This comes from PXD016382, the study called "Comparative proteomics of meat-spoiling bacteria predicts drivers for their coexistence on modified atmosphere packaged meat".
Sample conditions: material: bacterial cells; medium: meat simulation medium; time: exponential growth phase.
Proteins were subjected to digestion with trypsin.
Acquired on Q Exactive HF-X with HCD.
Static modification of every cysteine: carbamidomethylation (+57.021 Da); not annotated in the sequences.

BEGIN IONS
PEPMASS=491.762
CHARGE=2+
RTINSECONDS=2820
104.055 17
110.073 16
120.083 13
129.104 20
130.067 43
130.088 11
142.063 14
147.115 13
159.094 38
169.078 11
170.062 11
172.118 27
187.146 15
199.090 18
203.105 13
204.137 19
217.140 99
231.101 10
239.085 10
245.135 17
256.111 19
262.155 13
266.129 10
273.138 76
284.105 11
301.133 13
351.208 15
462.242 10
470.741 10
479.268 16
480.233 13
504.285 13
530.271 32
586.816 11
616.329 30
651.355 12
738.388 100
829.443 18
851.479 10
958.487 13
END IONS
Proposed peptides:
1. MISFIESR (confidence 0.99)
Modifications: none
Formula: C43H71N11O13S
Theoretical neutral mass: 981.4954 Da
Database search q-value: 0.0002
Protein match: Global transcriptional regulator CodY (codY, A0A1D2KW56)
Residues: 64-71
Taxon: Brochothrix thermosphacta
Stretches of unproven order: I5-E6, S7-R8
What each peak is:
m/z 738.388: y6
m/z 217.140: a2
m/z 245.135: b2
m/z 104.055: immonium M
m/z 504.285: y4
m/z 120.083: immonium F
m/z 262.155: y2
m/z 651.355: y5
m/z 851.479: y7
Probably mixed in: NWLTENVHQFGK (3+, m/z 491.59): y1 147.115, y2 204.137, b2 301.133, y3 351.208, y4 479.268, y5 616.329, y7 829.443, y8 958.487